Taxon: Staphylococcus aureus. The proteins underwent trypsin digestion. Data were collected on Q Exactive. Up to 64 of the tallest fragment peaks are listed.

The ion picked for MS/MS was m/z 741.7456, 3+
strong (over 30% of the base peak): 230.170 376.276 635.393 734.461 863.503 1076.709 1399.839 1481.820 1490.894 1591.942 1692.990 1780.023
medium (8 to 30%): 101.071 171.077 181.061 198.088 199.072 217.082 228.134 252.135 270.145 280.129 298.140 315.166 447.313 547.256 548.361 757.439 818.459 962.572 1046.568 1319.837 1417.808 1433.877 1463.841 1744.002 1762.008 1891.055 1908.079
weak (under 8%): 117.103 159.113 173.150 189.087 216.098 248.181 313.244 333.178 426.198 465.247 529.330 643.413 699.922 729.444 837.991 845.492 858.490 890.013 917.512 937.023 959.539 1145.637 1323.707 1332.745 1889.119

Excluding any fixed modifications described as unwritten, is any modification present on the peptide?
Yes, modified as follows: a TMT 6/10/11-plex tag on K10 and a TMT 6/10/11-plex tag on K17.

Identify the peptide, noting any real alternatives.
{"ESVQSTTGNK(+229.16)VEVSTAK(+229.16)": 0.99}

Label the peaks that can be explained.
Q immonium 101.071
a2 189.087
int. QS-H2O 198.088
b2-H2O 199.072
int. QS 216.098
b2 217.082
int. VQ 228.134
tag ion 230.170
b3-H2O 298.140
int. SVQ 315.166
y1 376.276
b4-H2O 426.198
y2 447.313
int. GNK(+229.16) 529.330
y3 548.361
y4 635.393
y5 734.461
y12-H2O^2 837.991
y6-H2O 845.492
y6 863.503
y7 962.572
y8 1319.837
y9 1433.877
y10 1490.894
y11 1591.942
y12 1692.990
y13-H2O 1762.008
y13 1780.023
y14-NH3 1891.055
y14 1908.079

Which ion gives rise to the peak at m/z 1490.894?
m/z 1490.894 corresponds to y10, i.e. the last 10 residues (GNKVEVSTAK), charge 1+.